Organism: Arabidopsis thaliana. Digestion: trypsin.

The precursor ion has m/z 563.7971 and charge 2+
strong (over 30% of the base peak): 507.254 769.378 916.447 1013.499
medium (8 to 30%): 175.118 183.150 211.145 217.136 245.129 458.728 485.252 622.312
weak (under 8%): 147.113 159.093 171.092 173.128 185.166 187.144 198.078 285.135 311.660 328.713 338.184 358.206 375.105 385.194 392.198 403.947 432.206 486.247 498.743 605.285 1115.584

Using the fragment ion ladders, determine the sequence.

The precursor appears at m/z 563.7971 with charge 2+; its neutral mass is 1125.580 Da.

y-ion series, C-terminus onward, starting at 19.018 (water plus a proton):
y1 175.118: +156.100 = R
y2 338.184: +163.066 = Y
y3 485.252: +147.068 = F
y4 622.312: +137.060 = H
y5 769.378: +147.066 = F
y6 916.447: +147.069 = F
y7 1013.499: +97.052 = P
Between the last y ion and the whole peptide (MH+): 113.09 = L/I

Sequence matched: LPFFHFYR (theoretical mass 1125.576 Da). The steps do not tell L from I, so the letters chosen there are not shown by the ladders.

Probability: 0.99
Fragment ions: y7 2+ at 507.254, y5 at 769.378, y6 at 916.447, y7 at 1013.499, y4 at 622.312, int(PF-CO) at 217.136, y6 2+ at 458.728, y3 at 485.252, int(PF) at 245.129, a2 at 183.150, b2 at 211.145, y1 at 175.118, y4 2+ at 311.660, y4-NH3 at 605.285, y5 2+ at 385.194, int(FFH) at 432.206, y2 at 338.184, y7-NH3 2+ at 498.743, int(FH) at 285.135, int(PFF) at 392.198